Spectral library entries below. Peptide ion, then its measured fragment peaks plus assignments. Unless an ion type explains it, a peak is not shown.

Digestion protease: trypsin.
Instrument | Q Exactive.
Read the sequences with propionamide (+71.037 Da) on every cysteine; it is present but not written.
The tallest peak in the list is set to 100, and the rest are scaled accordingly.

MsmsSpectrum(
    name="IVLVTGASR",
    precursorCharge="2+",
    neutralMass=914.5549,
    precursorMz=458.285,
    data=[
    (158.092, 6, "y1-NH3"),
    (159.076, 3, "internal TG"),
    (173.129, 8, "internal VT-CO"),
    (175.119, 17, "y1"),
    (185.165, 99, "a2"),
    (201.123, 7, "internal VT"),
    (213.160, 67, "b2"),
    (245.125, 6, "y2-NH3"),
    (258.144, 3, "internal VTG"),
    (262.151, 4, "y2"),
    (326.244, 10, "b3"),
    (343.202, 3, "y7-H2O^2"),
    (390.210, 14, "y4"),
    (474.230, 5, "y5-NH3"),
    (491.258, 58, "y5"),
    (590.327, 42, "y6"),
    (685.402, 3, "y7-H2O"),
    (703.410, 100, "y7"),
    (802.476, 14, "y8")
]
)
Posterior probability: 99%

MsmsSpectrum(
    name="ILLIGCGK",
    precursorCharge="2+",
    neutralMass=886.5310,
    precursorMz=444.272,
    data=[
    (129.103, 11, "y1-H2O"),
    (130.087, 7, "y1-NH3"),
    (147.113, 8, "y1"),
    (199.181, 100, "a2"),
    (204.080, 6, "internal GC-CO"),
    (204.135, 21, "y2"),
    (227.176, 53, "b2"),
    (232.075, 4, "internal GC"),
    (340.258, 5, "b3"),
    (378.181, 17, "y3"),
    (435.202, 56, "y4"),
    (548.287, 40, "y5"),
    (661.371, 63, "y6"),
    (774.455, 15, "y7")
]
)
Posterior probability: 99%